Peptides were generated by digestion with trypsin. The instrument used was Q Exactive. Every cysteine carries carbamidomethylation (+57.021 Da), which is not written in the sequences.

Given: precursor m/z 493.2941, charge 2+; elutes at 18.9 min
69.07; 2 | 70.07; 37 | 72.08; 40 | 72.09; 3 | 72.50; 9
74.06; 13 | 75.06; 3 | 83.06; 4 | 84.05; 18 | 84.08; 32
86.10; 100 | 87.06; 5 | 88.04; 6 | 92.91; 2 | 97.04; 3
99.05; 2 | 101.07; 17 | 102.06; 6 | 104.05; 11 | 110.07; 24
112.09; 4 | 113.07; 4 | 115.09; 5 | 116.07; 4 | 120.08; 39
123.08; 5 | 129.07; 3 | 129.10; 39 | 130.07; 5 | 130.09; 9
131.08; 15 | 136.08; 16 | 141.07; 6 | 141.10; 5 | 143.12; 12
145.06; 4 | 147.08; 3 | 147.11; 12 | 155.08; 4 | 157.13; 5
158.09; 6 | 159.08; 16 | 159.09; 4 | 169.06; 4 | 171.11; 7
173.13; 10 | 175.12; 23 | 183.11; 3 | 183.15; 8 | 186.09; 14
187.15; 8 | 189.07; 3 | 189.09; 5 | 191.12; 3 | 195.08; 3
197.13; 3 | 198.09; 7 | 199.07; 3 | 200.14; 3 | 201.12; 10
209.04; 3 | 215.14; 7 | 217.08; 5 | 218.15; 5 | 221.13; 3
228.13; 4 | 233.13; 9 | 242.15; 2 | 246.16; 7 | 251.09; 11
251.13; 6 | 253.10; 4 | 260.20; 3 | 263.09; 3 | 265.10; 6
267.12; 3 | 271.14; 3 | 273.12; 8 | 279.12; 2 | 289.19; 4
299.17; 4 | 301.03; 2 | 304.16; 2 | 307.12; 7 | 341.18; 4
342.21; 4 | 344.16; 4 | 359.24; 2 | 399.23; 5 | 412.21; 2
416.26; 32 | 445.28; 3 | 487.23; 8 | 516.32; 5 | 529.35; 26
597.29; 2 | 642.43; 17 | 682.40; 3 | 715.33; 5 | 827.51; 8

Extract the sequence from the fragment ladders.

The neutral mass calculated from the precursor m/z 493.2941 and charge 2+ is 984.574 Da.

y ladder as read from the C-terminus, with water plus a proton (19.018) as the base:
y1 175.12: +156.10 = R
y2 246.16: +71.04 = A
y3 359.24: +113.08 = L/I
y4 416.26: +57.02 = G
y5 529.35: +113.09 = L/I
y6 642.43: +113.08 = L/I
y8 827.51: +185.08 = a gap that may be A + N, or G + Q (this step gives no order)
MH+ minus the last y ion: 158.07 = a gap that may be A + S, or G + T (this step gives no order)

b-ion ladder, read starting at the N-terminus, from a single proton (1.007):
b2 159.08: +158.07 = a gap that may be A + S, or G + T (this step gives no order)
b4 344.16: +185.08 = a gap that may be A + N, or G + Q (this step gives no order)

Sequence with mass gaps: <gap 158.07><gap 185.08>LLGLAR. Mass does not tell L from I, so L stands for either.

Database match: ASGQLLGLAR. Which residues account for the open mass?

- AS: calculated 158.069, observed 158.07
- GQ: calculated 185.080, observed 185.08
Total: 984.572 Da calculated, 984.574 Da from the precursor.

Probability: 99%
Fragment assignments:
| m/z | ion |
|---|---|
| 84.05 | Q-NH3 immonium |
| 86.10 | L/I immonium |
| 101.07 | Q immonium |
| 112.09 | R-NH3 immonium |
| 131.08 | a2 |
| 141.07 | b2-H2O |
| 158.09 | y1-NH3 |
| 159.08 | b2 |
| 175.12 | y1 |
| 198.09 | b3-H2O |
| 242.15 | GLA internal |
| 246.16 | y2 |
| 273.12 | SGQ internal |
| 299.17 | GQL internal |
| 344.16 | b4 |
| 359.24 | y3 |
| 399.23 | y4-NH3 |
| 416.26 | y4 |
| 529.35 | y5 |
| 642.43 | y6 |
| 827.51 | y8 |